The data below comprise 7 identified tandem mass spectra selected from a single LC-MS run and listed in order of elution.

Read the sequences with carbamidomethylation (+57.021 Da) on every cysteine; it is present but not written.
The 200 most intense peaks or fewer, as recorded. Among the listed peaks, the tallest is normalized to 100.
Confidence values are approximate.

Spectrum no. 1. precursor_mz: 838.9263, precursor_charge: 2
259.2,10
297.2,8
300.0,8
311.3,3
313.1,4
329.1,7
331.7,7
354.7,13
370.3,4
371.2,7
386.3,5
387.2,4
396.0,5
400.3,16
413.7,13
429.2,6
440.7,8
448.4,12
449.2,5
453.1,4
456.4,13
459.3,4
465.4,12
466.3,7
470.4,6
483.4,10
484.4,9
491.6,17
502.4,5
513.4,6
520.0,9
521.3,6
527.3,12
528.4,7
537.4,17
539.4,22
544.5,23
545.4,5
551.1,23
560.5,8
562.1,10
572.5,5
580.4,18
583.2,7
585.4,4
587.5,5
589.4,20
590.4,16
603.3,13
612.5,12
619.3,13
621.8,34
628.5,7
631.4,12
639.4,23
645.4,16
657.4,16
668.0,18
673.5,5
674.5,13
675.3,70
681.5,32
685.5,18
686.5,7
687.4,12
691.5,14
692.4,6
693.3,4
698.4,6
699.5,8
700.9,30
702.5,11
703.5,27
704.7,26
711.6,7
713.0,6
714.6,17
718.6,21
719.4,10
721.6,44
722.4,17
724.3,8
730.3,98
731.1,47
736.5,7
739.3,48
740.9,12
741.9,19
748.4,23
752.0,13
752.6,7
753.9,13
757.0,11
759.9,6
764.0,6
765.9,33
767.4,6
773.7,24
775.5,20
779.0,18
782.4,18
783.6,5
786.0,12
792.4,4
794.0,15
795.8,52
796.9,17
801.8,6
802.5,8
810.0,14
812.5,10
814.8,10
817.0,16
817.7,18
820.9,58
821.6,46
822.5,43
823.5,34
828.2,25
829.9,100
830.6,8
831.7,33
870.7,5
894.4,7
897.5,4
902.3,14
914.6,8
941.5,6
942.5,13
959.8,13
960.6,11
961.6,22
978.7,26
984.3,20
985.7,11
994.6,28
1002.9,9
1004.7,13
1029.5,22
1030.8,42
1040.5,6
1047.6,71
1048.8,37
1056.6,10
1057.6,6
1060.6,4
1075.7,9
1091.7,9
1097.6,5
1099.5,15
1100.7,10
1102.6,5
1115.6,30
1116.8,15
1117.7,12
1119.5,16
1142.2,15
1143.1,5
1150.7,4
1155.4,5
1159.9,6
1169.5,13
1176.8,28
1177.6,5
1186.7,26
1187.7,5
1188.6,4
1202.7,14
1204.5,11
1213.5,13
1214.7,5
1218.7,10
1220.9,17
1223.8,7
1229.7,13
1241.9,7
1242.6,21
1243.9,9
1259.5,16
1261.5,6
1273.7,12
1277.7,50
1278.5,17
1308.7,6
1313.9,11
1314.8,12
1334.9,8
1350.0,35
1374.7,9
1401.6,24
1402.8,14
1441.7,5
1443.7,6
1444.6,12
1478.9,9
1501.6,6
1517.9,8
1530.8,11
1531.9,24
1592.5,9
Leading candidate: SLQATESELRASQEK
Probability: 0.99
Peak annotations: 259.2 y2-NH3 | 311.3 b3-H2O | 386.3 y3-H2O | 400.3 b4 | 483.4 b5-H2O | 639.4 y11++ | 675.3 y12++ | 699.5 b7-H2O | 739.3 y13++ | 765.9 b14++ | 795.8 y14++ | 829.9 precursor-H2O++ | 831.7 y7 | 941.5 b9-H2O | 942.5 b9-NH3 | 960.6 y8 | 1047.6 y9 | 1097.6 b10-H2O | 1115.6 b10 | 1116.8 b10 iso1 | 1186.7 b11 | 1187.7 b11 iso1 | 1273.7 b12 | 1277.7 y11 | 1530.8 b14

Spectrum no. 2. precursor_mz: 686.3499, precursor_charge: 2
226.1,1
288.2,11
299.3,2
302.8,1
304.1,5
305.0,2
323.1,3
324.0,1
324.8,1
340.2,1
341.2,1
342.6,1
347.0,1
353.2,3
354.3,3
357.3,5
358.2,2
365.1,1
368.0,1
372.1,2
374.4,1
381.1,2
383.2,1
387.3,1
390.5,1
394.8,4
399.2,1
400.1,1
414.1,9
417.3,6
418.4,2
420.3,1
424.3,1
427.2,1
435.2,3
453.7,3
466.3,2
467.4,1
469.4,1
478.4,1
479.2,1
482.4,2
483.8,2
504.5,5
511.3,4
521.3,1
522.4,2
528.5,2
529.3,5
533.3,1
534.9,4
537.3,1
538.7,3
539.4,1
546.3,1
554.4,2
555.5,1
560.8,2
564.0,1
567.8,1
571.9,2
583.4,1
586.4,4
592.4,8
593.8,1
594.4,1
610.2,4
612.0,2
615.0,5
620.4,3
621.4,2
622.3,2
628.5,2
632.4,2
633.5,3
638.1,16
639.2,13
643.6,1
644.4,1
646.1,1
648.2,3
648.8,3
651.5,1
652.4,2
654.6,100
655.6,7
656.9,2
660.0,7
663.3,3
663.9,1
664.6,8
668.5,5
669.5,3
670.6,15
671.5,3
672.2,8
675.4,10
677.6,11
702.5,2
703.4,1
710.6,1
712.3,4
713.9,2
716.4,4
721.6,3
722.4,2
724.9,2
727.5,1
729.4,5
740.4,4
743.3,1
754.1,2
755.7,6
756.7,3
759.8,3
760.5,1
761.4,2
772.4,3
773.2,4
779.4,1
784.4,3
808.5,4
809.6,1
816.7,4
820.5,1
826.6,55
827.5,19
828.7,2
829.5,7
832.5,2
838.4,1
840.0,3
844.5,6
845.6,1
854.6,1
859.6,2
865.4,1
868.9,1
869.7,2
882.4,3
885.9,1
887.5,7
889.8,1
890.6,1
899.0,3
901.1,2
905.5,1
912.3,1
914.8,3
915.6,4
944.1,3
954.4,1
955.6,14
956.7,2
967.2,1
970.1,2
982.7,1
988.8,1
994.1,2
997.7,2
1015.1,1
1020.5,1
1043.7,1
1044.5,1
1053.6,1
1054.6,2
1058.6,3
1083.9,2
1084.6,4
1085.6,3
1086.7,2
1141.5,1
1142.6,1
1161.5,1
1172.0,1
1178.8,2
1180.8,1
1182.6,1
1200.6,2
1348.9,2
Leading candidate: [Acetyl]-M[Oxidation]NLEPPKSEIR
Probability: 0.99
Peak annotations: 288.2 y2 | 414.1 y7++ | 504.5 y4 | 529.3 b4-NH3 | 677.6 precursor-H2O++ | 729.4 y6 | 740.4 b6 | 808.5 y7-H2O | 826.6 y7 | 827.5 y7 iso1 | 955.6 y8 or b8 | 1084.6 b9

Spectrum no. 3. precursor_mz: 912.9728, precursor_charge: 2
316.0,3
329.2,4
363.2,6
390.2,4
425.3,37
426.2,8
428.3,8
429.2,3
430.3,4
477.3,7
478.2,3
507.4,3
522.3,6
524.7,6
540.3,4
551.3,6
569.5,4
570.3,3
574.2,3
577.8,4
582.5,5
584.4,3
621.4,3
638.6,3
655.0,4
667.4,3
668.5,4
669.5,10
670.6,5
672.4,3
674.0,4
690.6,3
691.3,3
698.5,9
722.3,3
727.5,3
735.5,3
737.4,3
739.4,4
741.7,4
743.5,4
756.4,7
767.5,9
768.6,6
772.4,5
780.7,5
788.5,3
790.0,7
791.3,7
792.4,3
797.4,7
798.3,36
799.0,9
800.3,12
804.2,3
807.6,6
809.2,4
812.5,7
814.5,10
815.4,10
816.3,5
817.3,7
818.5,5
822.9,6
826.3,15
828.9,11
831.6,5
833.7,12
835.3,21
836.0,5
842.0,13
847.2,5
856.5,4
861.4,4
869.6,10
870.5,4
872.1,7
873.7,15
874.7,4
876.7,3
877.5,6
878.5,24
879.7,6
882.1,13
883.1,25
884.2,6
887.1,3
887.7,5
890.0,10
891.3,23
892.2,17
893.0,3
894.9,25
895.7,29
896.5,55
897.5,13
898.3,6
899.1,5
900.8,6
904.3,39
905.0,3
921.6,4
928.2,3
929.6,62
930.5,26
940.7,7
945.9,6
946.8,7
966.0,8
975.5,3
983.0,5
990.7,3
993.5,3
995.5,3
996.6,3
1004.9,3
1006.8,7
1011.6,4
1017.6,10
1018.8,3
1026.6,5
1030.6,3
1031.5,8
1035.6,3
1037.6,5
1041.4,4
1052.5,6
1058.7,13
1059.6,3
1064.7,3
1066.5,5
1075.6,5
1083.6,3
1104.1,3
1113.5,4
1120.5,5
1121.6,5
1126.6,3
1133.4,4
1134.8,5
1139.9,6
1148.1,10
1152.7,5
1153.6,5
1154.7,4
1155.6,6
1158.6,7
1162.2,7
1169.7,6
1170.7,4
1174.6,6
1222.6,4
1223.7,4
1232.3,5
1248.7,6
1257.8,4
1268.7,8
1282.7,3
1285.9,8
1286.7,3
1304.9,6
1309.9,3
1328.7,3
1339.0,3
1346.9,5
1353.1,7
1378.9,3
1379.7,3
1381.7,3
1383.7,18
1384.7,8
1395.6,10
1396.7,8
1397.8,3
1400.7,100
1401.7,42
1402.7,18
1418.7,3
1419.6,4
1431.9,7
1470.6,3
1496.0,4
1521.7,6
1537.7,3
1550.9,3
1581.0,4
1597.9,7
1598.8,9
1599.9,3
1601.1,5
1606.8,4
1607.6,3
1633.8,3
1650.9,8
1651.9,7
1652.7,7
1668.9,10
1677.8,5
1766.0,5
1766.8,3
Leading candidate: RAPAFLSADEVQDHLR
Probability: 0.99
Peak annotations: 425.3 y3 | 426.2 y3 iso1 | 522.3 y4-H2O | 540.3 y4 | 668.5 y5 | 743.5 b7 | 767.5 y6 | 768.6 y6 iso1 | 797.4 b8-NH3 | 814.5 b8 | 835.3 y15++ | 878.5 y7-H2O | 879.7 y7-H2O iso1 | 896.5 y7 | 897.5 y7 iso1 | 904.3 precursor-H2O++ | 929.6 b9 | 930.5 b9 iso1 | 993.5 y8-H2O | 1011.6 y8 | 1058.7 b10 | 1059.6 b10 iso1 | 1268.7 b12-NH3 | 1282.7 y11 | 1285.9 b12 | 1286.7 b12 iso1 | 1383.7 b13-NH3 | 1384.7 b13-NH3 iso1 | 1400.7 b13 | 1401.7 b13 iso1 | 1537.7 b14 | 1597.9 y14 | 1633.8 b15-NH3 | 1668.9 y15

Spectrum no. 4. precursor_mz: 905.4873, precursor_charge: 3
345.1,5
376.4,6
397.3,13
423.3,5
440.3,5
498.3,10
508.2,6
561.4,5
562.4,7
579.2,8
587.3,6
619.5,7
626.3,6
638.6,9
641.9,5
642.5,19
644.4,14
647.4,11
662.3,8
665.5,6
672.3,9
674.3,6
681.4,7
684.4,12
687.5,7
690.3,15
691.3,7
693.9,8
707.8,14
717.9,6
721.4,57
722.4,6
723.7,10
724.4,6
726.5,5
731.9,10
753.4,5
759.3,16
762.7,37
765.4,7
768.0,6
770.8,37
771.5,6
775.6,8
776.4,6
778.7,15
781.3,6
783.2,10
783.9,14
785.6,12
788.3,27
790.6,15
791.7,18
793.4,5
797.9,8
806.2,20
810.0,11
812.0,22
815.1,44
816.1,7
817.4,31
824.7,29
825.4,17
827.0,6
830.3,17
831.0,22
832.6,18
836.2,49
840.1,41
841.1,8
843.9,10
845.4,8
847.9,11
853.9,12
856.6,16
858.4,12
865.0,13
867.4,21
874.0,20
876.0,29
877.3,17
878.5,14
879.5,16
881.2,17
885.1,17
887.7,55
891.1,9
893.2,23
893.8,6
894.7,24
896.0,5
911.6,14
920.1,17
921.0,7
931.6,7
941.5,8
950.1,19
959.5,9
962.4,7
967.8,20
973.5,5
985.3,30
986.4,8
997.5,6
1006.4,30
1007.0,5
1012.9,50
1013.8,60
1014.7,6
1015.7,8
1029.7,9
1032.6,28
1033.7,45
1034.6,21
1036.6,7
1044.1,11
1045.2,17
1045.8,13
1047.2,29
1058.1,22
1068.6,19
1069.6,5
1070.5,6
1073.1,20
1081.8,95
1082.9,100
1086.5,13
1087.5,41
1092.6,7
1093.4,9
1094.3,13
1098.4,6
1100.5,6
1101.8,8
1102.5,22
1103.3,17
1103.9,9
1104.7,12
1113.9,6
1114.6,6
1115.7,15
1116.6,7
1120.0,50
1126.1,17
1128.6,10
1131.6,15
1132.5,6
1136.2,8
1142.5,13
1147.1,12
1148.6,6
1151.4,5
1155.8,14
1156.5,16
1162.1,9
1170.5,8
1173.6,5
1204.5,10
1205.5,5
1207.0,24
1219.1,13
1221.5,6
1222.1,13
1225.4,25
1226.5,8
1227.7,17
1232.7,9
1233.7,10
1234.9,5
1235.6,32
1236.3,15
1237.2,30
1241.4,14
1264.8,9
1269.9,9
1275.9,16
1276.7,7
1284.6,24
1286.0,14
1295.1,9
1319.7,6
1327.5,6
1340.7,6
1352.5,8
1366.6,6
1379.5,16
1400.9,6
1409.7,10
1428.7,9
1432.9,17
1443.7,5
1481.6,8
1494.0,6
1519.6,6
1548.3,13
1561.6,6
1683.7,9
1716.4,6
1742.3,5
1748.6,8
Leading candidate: EIYFHGEPIPVTVTVTNNTEKVVK
Probability: 0.99
Peak annotations: 345.1 y3 | 672.3 b5-H2O | 690.3 b5 | 691.3 b5 iso1 | 721.4 y20+++ | 770.8 y21+++ | 815.1 y15++ | 817.4 y7 | 920.1 y17++ | 931.6 y8 | 973.5 b8 | 1006.4 b18++ | 1012.9 y19++ | 1032.6 y9 | 1081.8 y20++ | 1086.5 b9 | 1114.6 y10-NH3 | 1131.6 y10 | 1132.5 y10 iso1 | 1232.7 y11 | 1235.6 b22++ | 1432.9 y13

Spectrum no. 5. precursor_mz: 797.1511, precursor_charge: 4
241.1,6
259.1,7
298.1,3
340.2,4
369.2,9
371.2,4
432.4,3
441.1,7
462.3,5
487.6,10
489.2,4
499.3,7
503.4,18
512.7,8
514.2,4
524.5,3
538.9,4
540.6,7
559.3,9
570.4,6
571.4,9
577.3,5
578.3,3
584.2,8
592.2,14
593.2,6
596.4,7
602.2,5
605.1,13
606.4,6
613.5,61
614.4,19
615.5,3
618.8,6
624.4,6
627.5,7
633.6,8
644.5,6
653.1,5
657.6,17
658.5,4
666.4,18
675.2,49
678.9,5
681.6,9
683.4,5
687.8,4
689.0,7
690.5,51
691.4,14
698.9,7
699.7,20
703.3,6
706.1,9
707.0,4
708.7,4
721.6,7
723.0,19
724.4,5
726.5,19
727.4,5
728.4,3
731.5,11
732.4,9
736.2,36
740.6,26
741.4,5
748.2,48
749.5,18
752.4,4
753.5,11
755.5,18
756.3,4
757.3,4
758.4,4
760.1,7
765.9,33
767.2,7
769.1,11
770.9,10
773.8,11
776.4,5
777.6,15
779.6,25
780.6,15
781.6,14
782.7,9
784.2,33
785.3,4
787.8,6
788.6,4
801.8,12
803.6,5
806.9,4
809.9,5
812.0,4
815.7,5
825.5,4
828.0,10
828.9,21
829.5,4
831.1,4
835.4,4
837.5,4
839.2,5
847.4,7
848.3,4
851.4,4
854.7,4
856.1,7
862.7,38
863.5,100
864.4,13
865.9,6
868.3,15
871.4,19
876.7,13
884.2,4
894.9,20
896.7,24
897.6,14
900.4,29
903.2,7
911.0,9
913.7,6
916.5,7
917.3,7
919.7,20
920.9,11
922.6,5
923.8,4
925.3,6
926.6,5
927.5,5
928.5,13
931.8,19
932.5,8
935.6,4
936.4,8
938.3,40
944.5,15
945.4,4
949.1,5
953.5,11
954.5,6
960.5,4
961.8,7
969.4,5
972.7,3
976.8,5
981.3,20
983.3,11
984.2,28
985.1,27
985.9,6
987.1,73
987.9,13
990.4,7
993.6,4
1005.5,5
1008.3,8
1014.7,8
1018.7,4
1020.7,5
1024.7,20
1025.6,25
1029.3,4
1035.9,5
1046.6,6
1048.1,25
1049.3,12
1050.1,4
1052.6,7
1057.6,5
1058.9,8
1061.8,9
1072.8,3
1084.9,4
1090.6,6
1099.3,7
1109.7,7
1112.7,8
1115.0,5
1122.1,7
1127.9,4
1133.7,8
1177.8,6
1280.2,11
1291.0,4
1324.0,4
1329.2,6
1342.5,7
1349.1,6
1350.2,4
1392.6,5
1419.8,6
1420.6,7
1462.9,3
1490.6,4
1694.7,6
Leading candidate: KLNFNSEGEAEELMVDNWRPAQPLKNR
Probability: 0.99
Peak annotations: 503.4 b4 | 613.5 y15+++ | 627.5 y5 | 675.2 b12++ | 690.5 y11++ | 731.5 b13++ | 748.2 y12++ | 755.5 y6 | 756.3 y6 iso1 | 862.7 y14++ | 919.7 y15++ | 938.3 y24-H2O+++ | 984.2 y16++ | 1090.6 b10 | 1280.2 b22++

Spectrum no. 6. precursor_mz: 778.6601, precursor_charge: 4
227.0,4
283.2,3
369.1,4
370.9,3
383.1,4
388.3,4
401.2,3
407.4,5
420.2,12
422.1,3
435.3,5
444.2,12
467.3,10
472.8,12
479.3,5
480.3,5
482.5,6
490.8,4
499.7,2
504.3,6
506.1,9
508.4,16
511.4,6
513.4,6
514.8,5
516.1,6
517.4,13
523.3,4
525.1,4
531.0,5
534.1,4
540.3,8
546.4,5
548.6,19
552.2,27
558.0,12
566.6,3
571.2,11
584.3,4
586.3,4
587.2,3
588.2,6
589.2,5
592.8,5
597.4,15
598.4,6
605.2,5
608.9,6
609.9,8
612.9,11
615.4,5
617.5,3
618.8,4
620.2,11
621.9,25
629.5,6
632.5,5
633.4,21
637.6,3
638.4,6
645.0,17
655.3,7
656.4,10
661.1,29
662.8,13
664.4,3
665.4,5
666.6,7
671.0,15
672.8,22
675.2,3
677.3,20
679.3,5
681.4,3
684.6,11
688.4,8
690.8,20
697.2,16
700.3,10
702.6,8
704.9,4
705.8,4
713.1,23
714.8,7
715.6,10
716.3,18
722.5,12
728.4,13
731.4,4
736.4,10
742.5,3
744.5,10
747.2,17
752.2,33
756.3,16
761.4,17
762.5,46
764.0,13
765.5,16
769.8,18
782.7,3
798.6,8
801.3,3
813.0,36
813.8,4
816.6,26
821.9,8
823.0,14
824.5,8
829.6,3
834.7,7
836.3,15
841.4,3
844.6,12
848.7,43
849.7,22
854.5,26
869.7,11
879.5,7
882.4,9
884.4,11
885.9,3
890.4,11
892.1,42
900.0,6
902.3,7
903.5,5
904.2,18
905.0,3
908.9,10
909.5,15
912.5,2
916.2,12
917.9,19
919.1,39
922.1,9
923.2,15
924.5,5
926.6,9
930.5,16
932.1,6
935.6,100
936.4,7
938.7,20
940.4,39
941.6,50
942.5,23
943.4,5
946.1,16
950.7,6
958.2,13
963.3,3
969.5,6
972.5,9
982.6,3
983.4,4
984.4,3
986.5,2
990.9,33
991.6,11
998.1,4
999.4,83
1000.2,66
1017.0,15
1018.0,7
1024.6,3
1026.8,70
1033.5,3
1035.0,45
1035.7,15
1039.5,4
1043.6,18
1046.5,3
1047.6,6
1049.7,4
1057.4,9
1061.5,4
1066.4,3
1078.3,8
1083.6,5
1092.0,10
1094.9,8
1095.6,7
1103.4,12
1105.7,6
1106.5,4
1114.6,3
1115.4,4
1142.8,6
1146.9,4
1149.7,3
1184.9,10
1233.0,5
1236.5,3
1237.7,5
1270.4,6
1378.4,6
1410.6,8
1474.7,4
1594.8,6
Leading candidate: SKVQSLTDALAQSSASLTSSQDKNLYLQK
Probability: 0.99
Peak annotations: 388.3 y3 | 558.0 b11++ | 621.9 b12++ | 664.4 y5 | 713.1 y12++ | 728.4 y20+++ | 744.5 b7 or b15++ | 752.2 y21+++ | 813.0 y14++ | 844.6 b17++ | 848.7 y15++ | 892.1 y16++ | 930.5 b9 | 935.6 y17++ | 938.7 b19++ | 999.4 y18++ | 1035.0 y19++ | 1043.6 b10 | 1092.0 y20++ | 1103.4 b22++ | 1114.6 b11 | 1149.7 y9 | 1184.9 y22++

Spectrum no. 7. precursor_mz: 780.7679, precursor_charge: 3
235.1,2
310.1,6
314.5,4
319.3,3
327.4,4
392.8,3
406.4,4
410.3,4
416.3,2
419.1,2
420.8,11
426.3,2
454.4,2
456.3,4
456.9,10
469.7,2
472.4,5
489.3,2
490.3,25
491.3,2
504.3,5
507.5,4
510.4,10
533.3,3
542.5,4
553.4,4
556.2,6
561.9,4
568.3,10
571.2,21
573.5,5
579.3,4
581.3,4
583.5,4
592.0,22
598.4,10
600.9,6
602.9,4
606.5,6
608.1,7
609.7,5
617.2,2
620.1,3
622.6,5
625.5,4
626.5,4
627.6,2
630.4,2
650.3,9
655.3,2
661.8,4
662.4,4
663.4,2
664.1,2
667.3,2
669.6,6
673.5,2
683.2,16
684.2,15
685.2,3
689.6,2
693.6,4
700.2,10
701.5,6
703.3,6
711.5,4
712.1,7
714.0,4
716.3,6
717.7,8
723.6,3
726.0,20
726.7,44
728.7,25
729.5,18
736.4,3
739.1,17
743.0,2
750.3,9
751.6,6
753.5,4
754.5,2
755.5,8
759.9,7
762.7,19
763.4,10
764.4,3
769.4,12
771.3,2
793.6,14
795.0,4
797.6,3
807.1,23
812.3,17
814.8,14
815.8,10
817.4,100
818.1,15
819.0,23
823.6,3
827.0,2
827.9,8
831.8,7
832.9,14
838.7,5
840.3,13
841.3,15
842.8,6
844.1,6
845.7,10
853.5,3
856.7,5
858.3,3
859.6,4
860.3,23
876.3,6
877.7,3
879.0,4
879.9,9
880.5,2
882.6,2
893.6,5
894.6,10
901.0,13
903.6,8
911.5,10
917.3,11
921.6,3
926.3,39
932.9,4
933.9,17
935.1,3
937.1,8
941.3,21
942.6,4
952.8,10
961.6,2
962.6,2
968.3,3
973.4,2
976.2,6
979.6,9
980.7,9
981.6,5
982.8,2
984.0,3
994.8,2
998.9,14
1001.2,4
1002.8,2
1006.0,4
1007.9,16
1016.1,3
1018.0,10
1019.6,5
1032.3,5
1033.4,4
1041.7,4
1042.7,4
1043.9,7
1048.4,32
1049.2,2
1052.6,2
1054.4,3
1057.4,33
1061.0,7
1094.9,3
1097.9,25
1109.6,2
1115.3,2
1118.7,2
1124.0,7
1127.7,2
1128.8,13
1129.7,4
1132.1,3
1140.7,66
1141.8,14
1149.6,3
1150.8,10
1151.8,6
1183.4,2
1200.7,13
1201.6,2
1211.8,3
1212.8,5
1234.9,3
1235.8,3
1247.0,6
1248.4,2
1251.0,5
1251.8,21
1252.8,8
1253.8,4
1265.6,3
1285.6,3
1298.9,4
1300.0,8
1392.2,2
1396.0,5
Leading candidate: VQVYPPVGAMSAPTQLQLSLLK
Probability: 0.99
Peak annotations: 490.3 b4 | 491.3 b4 iso1 | 592.0 b12-H2O++ | 650.3 y12++ | 700.2 b14++ | 701.5 y6 | 840.3 b8 | 894.6 b9-NH3 | 911.5 b9 | 926.3 y18++ | 941.3 b18++ | 942.6 y8 | 1007.9 y19++ | 1057.4 y20++ | 1097.9 b21++ | 1140.7 y10 | 1141.8 y10 iso1 | 1200.7 b12 | 1201.6 b12 iso1 | 1211.8 y11

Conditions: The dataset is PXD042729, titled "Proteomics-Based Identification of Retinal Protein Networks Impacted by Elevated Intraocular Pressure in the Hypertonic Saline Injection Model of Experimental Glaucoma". Origin (species): Rattus norvegicus. Sample conditions: strain: Brown Norway; material: retina; health: ocular hypertension; treatment: hypertonic saline episcleral vein injection; time: 3 weeks after ocular hypertension. The enzyme used for digestion was trypsin. Mass spectrometer: LTQ Orbitrap Velos. Fragment m/z values are accurate only to about 0.5.